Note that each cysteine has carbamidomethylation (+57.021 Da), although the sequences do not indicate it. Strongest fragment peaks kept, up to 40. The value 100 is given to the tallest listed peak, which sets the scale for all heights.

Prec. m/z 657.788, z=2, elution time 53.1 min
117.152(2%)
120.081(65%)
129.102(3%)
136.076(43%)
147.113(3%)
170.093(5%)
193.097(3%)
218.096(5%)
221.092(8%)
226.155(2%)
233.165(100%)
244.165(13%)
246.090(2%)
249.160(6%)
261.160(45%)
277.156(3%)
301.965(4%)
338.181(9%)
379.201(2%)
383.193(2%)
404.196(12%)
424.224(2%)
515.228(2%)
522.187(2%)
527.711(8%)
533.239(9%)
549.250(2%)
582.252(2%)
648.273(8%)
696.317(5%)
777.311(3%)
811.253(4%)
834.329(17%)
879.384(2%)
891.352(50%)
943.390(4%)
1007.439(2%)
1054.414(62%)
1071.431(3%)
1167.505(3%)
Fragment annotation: 233.165: a2; 120.081: imm F; 1054.414: y9; 891.352: y8; 261.160: b2; 136.076: imm Y; 834.329: y7; 244.165: y2; 404.196: y3; 533.239: y4; 527.711: y9 2+; 648.273: y5; 221.092: int. YG; 249.160: int. LY-CO; 777.311: y6; 1167.505: y10; 193.097: int. YG-CO; 147.113: y1; 129.102: y1-H2O; 277.156: int. LY; 226.155: y2-H2O; 515.228: y4-H2O; 424.224: b3
Top hit: FLYGGEDECPK (prob. 0.99)
Modified residues: only the fixed ones
Chemical formula: C58H83N13O20S
Calculated mass: 1313.5598 Da
Bonds covered: 10 of 10

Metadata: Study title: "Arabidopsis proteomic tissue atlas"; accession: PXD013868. Sample: Arabidopsis thaliana. The sample: strain: Columbia-0; genotype: wild type. Digest: trypsin. Data were collected with HCD fragmentation on Q Exactive HF.